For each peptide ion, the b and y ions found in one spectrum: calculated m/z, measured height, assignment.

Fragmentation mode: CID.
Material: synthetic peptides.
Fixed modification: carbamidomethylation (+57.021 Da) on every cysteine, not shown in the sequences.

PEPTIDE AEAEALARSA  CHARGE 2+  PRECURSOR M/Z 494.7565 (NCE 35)
177.087	33	y2+
201.087	26	b2+
272.124	14	b3+
333.188	36	y3+
359.198	1	y7++
394.717	15	y8++
401.167	21	b4+
404.225	66	y4+
406.717	72	b8++
450.233	69	b9++
459.238	2	y9++
472.204	26	b5+
517.309	41	y5+
585.288	41	b6+
588.346	37	y6+
656.325	25	b7+
717.389	16	y7+
788.426	38	y8+
812.426	100	b8+
899.458	3	b9+
917.469	1	y9+

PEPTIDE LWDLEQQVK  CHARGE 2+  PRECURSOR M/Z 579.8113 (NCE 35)
246.181	3	y2+
251.653	1	y4++
300.171	37	b2+
316.174	1	y5++
372.716	1	y6++
374.240	5	y3+
415.198	25	b3+
430.230	1	y7++
502.298	16	y4+
523.269	16	y8++
528.282	8	b4+
631.341	27	y5+
657.324	8	b5+
744.425	26	y6+
785.383	4	b6+
859.452	100	y7+
913.441	4	b7+
1012.510	17	b8+
1045.531	5	y8+

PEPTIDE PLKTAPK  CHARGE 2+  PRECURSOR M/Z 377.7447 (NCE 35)
147.113	14	y1+
208.629	1	y4++
211.144	7	b2+
256.166	1	b5++
272.676	4	y5++
315.203	1	y3+
329.218	1	y6++
339.239	69	b3+
416.250	100	y4+
440.287	2	b4+
511.324	1	b5+
544.345	27	y5+
608.377	9	b6+
657.429	1	y6+

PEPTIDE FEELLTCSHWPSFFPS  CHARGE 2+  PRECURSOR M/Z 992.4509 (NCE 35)
350.171	18	y3+
406.161	3	b3+
497.239	1	y4+
519.245	4	b4+
546.251	1	y9++
559.253	1	b9++
584.271	1	y5+
626.266	1	y10++
632.329	5	b5+
681.324	19	y6+
700.819	2	b11++
733.332	3	y12++
733.377	3	b6+
744.335	2	b12++
789.874	1	y13++
854.395	2	y14++
867.404	9	y7+
893.407	6	b7+
939.930	22	b15++
980.439	2	b8+
1004.462	5	y8+
1091.495	9	y9+
1117.498	7	b9+
1251.525	12	y10+
1303.578	28	b10+
1352.573	21	y11+
1400.630	1	b11+
1465.657	5	y12+
1487.662	7	b12+
1578.741	2	y13+
1634.731	51	b13+
1707.784	1	y14+
1781.799	100	b14+

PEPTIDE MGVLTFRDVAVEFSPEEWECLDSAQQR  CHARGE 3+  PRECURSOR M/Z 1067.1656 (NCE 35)
303.178	2	y2+
401.222	1	b4+
409.212	1	y7++
431.236	19	y3+
489.227	1	y8++
502.269	20	b5+
502.273	20	y4+
545.789	3	b10++
553.748	1	y9++
589.305	36	y5+
595.324	2	b11++
646.788	4	y10++
649.338	1	b6+
659.845	3	b12++
704.332	56	y6+
711.309	6	y11++
733.379	6	b13++
776.895	17	b14++
805.439	4	b7+
817.416	18	y7+
824.357	80	y13++
867.873	35	y14++
889.943	5	b16++
920.466	6	b8+
941.407	23	y15++
954.464	20	b17++
977.447	57	y8+
1005.929	64	y16++
1019.534	28	b9+
1047.504	17	b18++
1055.463	21	y17++
1090.571	28	b10+
1106.490	36	y9+
1112.025	35	b19++
1140.516	3	y19++
1189.640	100	b11+
1192.040	15	b20++
1248.582	26	b21++
1292.569	35	y10+
1306.096	38	b22++
1318.682	29	b12+
1349.612	26	b23++
1349.614	26	y22++
1385.130	35	b24++
1400.138	11	y23++
1421.611	11	y11+
1449.160	33	b25++
1456.680	4	y24++
1465.751	29	b13+
1513.189	7	b26++
1534.725	4	y26++
1550.654	2	y12+
1552.783	40	b14+
1647.707	29	y13+
1649.836	4	b15+
1734.739	20	y14+
1778.878	4	b16+
1881.807	3	y15+
1907.921	1	b17+

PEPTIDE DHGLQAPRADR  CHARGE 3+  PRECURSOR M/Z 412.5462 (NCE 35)
127.050	1	b2++
175.119	4	y1+
181.095	1	y3++
212.103	1	b4++
253.093	22	b2+
259.146	1	y4++
276.132	1	b5++
290.146	1	y2+
307.672	1	y5++
310.115	2	b3+
311.651	1	b6++
343.191	1	y6++
360.177	1	b7++
361.183	1	y3+
423.199	1	b4+
438.228	1	b8++
463.762	5	y8++
473.746	1	b9++
492.273	100	y9++
517.284	1	y4+
531.260	6	b10++
551.257	1	b5+
560.802	1	y10++
614.337	1	y5+
622.294	1	b6+
685.374	1	y6+
875.448	1	b8+
946.485	1	b9+

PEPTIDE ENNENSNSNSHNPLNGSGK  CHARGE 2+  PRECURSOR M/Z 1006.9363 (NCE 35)
462.231	5	y5+
462.238	5	y9++
575.315	8	y6+
601.221	3	b5+
606.292	5	y12++
672.367	100	y7+
706.829	12	y14++
786.410	38	y8+
802.296	6	b7+
828.372	5	y16++
861.857	19	b16++
885.393	40	y17++
905.373	7	b17++
923.469	9	y9+
942.415	13	y18++
1124.544	5	y11+
1211.576	33	y12+
1227.462	11	b11+
1325.619	24	y13+
1341.505	40	b12+
1412.651	4	y14+
1526.694	16	y15+
1551.642	10	b14+
1665.685	19	b15+
1809.738	9	b17+
1866.760	4	b18+

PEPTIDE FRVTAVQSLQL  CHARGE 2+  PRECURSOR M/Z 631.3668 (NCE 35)
260.160	26	y2+
288.169	1	b5++
304.177	5	b2+
337.703	1	b6++
373.245	6	y3+
401.732	3	b7++
403.245	4	b3+
445.248	9	b8++
460.277	14	y4+
501.790	27	b9++
504.293	10	b4+
557.833	39	y10++
565.819	90	b10++
575.330	23	b5+
588.335	39	y5+
674.398	67	b6+
687.404	11	y6+
758.441	6	y7+
802.457	53	b7+
859.488	5	y8+
889.489	22	b8+
958.557	5	y9+
1002.573	100	b9+
1114.658	1	y10+
1130.632	2	b10+

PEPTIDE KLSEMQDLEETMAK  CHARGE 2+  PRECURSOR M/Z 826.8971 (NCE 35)
242.186	4	b2+
329.218	4	b3+
349.190	17	y3+
411.207	2	y7++
450.238	39	y4+
458.261	15	b4+
473.239	4	b8++
537.760	3	b9++
579.281	44	y5+
589.301	19	b5+
598.270	6	y10++
602.282	4	b10++
652.806	16	b11++
706.308	10	y12++
708.323	34	y6+
717.360	17	b6+
718.326	14	b12++
753.844	18	b13++
762.850	18	y13++
821.407	30	y7+
832.387	19	b7+
936.434	57	y8+
945.471	23	b8+
1064.493	49	y9+
1074.514	28	b9+
1195.533	68	y10+
1203.556	36	b10+
1304.604	27	b11+
1324.576	24	y11+
1411.608	100	y12+
1435.644	26	b12+
1506.682	37	b13+
1524.692	40	y13+

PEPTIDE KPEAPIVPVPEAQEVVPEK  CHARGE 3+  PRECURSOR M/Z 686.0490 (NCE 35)
226.155	1	b2+
262.147	1	b5++
276.155	1	y2+
286.176	1	y5++
318.689	1	b6++
355.198	1	b3+
368.224	1	b7++
373.208	43	y3+
416.750	15	b8++
426.235	4	b4+
450.245	1	y8++
466.284	19	b9++
472.277	23	y4+
514.767	1	y9++
514.811	1	b10++
523.287	1	b5+
563.293	100	y10++
571.345	6	y5+
579.332	4	b11++
614.850	6	b12++
636.372	6	b6+
661.354	53	y12++
678.880	3	b13++
700.388	2	y6+
710.888	2	y13++
735.440	42	b7+
743.401	9	b14++
767.430	1	y14++
792.935	35	b15++
815.956	1	y15++
828.446	5	y7+
832.493	1	b8+
842.469	80	b16++
851.475	3	y16++
899.483	4	y8+
915.996	21	y17++
931.561	38	b9+
955.517	6	b18++
964.522	1	y18++
1028.526	1	y9+
1028.614	1	b10+
1125.579	24	y10+
1157.656	1	b11+
1224.647	1	y11+
1228.694	1	b12+
1321.700	1	y12+

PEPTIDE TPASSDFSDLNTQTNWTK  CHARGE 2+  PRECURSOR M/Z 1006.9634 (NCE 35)
357.177	7	b4+
434.240	17	y3+
444.209	15	b5+
548.283	24	y4+
553.285	4	y9++
559.236	28	b6+
649.330	56	y5+
654.315	2	y11++
706.304	21	b7+
777.389	27	y6+
785.363	9	y13++
793.336	11	b8+
872.395	20	y15++
878.437	57	y7+
907.913	11	y16++
908.363	51	b9+
956.440	36	y17++
992.480	79	y8+
1021.447	12	b10+
1105.564	68	y9+
1135.490	13	b11+
1220.591	48	y10+
1236.538	10	b12+
1307.623	100	y11+
1364.596	19	b13+
1454.691	63	y12+
1465.644	19	b14+
1569.718	32	y13+
1579.687	6	b15+
1656.750	30	y14+
1743.782	17	y15+
1765.766	10	b16+
1814.819	11	y16+
1866.814	7	b17+

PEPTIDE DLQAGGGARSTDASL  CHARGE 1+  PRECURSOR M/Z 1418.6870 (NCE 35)
428.214	1	b4+
485.235	1	b5+
506.246	1	y5+
542.257	1	b6+
593.278	1	y6+
599.278	1	b7+
670.315	1	b8+
749.379	1	y7+
820.416	1	y8+
826.417	4	b9+
877.437	1	y9+
913.449	1	b10+
934.459	1	y10+
991.480	2	y11+
1014.496	20	b11+
1062.517	2	y12+
1129.523	100	b12+
1190.576	5	y13+
1200.560	3	b13+
1287.592	6	b14+
1303.660	70	y14+

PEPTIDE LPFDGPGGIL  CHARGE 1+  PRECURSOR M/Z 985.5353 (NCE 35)
358.213	1	b3+
359.229	1	y4+
456.282	16	y5+
473.239	9	b4+
513.303	33	y6+
530.261	4	b5+
627.314	2	b6+
628.330	15	y7+
684.335	6	b7+
741.357	28	b8+
775.398	10	y8+
854.441	100	b9+
872.451	30	y9+